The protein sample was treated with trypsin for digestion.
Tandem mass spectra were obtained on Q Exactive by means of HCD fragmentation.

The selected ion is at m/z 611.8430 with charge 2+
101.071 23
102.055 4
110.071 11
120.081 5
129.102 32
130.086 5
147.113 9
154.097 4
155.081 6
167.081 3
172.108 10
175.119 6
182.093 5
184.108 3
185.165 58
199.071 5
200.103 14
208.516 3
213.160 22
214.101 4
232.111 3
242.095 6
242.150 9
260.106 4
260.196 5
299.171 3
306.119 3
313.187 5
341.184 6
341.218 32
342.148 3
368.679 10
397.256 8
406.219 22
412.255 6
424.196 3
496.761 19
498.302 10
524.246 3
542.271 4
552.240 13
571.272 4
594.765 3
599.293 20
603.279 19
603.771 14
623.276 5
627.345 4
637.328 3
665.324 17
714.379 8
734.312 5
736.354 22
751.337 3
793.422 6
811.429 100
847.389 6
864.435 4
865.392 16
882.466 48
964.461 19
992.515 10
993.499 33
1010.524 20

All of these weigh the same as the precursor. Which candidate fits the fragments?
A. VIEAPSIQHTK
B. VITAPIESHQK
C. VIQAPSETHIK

Answer: C
b and y ions matched to peaks: 3 for A, 3 for B and 13 for C.

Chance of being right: 99%
Identified fragments:
  811.43 y7
  185.17 a2
  882.47 y8
  993.50 y9-17
  341.22 b3
  129.10 y1-18
  101.07 immonium Q
  406.22 y7^2+
  213.16 b2
  1010.52 y9
  496.76 y9-18^2+
  665.32 int. PSETHI
  200.10 int. QA
  552.24 int. PSETH
  110.07 immonium H
  498.30 y4
  992.52 y9-18
  172.11 int. QA-28
  147.11 y1
  242.15 int. IQ
  714.38 y6
  397.26 y3
  412.26 b4
  793.42 y7-18
  313.19 int. IQA
  130.09 y1-17
  260.20 y2
  102.06 immonium E
  627.35 y5